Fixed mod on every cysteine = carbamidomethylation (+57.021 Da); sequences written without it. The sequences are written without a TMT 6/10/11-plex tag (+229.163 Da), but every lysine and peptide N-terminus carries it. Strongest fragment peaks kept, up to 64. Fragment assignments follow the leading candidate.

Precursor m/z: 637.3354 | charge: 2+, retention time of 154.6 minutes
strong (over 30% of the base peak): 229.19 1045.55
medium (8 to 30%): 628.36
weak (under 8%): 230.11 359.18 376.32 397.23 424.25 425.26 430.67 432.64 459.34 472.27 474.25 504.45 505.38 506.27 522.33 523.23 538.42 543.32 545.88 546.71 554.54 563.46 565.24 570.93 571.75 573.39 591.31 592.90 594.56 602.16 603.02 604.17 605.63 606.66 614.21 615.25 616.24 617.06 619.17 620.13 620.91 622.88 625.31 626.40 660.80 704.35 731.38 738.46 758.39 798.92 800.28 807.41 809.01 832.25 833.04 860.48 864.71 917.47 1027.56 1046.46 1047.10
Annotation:
- y2 +PL, 229.19
- b4, 731.38
- b5 +E, 860.48
- b7 +GQ, 1045.55
- p-H2O 2+, 628.36
- b7 13C, 1046.46
Possible identities:
- IMQEEGQPL (confidence 0.99)
PTMs: only the fixed ones
Chemical formula: C52[13C]4H93N12[15N]O18S
Calculated mass: 1272.6587 Da
Mass error: -1.9 ppm
Intensity explained: 55%
Backbone bonds with an ion: 3 of 8
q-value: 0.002
Taxon: Rattus norvegicus
Peptide ends: one end was not made by the enzyme

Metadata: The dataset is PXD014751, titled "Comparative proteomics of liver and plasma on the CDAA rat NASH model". Species: Rattus norvegicus. Sample conditions: strain: Han Wistar (RjHan:WI); time: 12 weeks on diet; diet: CDAA and CSAA animals mixed in one TMT plex. Cleavage enzyme: trypsin. Fragmentation: CID; instrument: Orbitrap Fusion Lumos. Fragments were measured at unit resolution, so match them within 0.5 m/z.